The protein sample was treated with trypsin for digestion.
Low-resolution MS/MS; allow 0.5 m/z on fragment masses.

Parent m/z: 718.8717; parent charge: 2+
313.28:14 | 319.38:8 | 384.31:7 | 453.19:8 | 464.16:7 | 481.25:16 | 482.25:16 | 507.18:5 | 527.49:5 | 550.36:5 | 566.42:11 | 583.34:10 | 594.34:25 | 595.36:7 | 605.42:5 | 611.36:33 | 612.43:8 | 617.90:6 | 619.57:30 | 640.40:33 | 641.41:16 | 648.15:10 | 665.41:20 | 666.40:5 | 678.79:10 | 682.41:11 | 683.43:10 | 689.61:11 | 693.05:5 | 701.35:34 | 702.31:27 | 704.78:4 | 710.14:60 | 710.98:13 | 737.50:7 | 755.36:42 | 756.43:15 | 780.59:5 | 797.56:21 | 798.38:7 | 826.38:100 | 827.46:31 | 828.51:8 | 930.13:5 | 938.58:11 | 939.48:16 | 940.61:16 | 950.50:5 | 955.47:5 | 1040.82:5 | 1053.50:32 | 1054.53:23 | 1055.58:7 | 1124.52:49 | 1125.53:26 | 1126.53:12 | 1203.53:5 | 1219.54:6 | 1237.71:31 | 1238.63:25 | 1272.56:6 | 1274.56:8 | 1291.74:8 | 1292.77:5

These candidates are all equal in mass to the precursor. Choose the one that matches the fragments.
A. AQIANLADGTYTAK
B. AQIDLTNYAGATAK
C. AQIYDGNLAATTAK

Final answer: A, AQIANLADGTYTAK. The counts of b and y ions that match are 20 for A, 8 for B and 9 for C.

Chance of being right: 99%
Fragment assignments: 313.28 (b3) | 319.38 (y3) | 384.31 (b4) | 464.16 (y4-H2O) | 481.25 (b5-NH3) | 482.25 (y4) | 527.49 (y10++) | 583.34 (y5) | 594.34 (b6-NH3) | 595.36 (b6-NH3 M+1) | 611.36 (b6) | 612.43 (b6 M+1) | 619.57 (y12++) | 640.40 (y6) | 641.41 (y6 M+1) | 665.41 (b7-NH3) | 666.40 (b7-NH3 M+1) | 682.41 (b7) | 710.14 (prec-H2O++) | 755.36 (y7) | 756.43 (y7 M+1) | 797.56 (b8) | 798.38 (b8 M+1) | 826.38 (y8) | 827.46 (y8 M+1) | 939.48 (y9) | 955.47 (b10) | 1053.50 (y10) | 1054.53 (y10 M+1) | 1124.52 (y11) | 1125.53 (y11 M+1) | 1237.71 (y12) | 1238.63 (y12 M+1) | 1272.56 (b13-H2O)